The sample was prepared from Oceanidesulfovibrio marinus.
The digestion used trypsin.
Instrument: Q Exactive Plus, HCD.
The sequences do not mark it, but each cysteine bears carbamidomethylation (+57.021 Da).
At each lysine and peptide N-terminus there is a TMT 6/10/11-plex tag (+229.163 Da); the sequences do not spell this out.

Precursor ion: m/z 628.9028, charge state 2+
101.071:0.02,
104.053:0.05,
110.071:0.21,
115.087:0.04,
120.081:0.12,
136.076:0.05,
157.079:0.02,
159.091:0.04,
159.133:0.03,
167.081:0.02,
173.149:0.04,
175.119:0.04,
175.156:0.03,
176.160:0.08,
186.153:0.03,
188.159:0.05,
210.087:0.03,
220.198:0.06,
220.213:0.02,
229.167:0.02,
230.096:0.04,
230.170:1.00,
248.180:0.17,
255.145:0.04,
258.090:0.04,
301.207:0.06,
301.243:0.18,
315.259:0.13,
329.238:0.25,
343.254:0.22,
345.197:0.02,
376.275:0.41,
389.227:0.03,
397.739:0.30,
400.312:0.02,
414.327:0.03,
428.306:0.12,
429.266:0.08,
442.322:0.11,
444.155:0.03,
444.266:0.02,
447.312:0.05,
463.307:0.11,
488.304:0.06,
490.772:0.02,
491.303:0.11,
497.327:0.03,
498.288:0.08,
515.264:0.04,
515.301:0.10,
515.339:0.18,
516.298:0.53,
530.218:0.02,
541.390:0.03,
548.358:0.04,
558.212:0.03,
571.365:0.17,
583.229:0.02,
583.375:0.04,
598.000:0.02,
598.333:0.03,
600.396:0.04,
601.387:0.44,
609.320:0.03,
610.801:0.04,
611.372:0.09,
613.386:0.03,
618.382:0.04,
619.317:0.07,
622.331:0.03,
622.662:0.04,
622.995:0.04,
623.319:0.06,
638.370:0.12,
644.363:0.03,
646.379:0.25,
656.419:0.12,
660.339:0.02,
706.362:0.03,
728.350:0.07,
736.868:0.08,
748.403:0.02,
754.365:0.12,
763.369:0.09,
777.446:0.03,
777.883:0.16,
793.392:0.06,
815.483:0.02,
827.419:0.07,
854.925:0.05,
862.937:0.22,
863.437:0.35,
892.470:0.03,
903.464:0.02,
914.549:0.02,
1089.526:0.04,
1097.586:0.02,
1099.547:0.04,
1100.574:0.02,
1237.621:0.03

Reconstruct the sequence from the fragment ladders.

Precursor m/z 628.9028, charge 2+, neutral mass 1255.791 Da.

We read the y series from the C-terminus, starting from water plus a proton (19.018):
y1 376.275: +357.257 = K(+229.16)
y? 601.387: +225.112 = possibly P + Q (order not shown)
y? 815.483: +214.096 = possibly D + V (order not shown)
y? 914.549: +99.066 = V
Whole peptide (MH+) minus the last y ion: 342.25 = L/I with the terminal +229.16

b-ion ladder, read starting at the N-terminus, from a single proton (1.007):
b1 343.254: +342.247 = L/I with the terminal +229.16
b2 442.322: +99.068 = V
b3 541.390: +99.068 = V
b4 656.419: +115.029 = D

So far the sequence reads LVVD{225.112}K, with masses in place of the unread parts. Any L could be I.

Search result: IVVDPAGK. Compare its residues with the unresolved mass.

- PAG: calculated 225.111, observed 225.112
Its calculated mass is 1255.791 Da, and the precursor gives 1255.791.

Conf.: 0.95
Annotated peaks: 230.170 (intact tag); 315.259 (a1); 343.254 (b1); 376.275 (y1); 414.327 (a2); 442.322 (b2); 541.390 (b3); 583.375 (y4-H2O); 601.387 (y4); 656.419 (b4); 815.483 (y6); 914.549 (y7)
Probably mixed in: VVSMPCADRFDK (3+), giving 428.306 (b2); 491.303 (y2); 515.339 (b3); 638.370 (y3); 646.379 (b4); 903.464 (b6); 1089.526 (b8); 1237.621 (y8)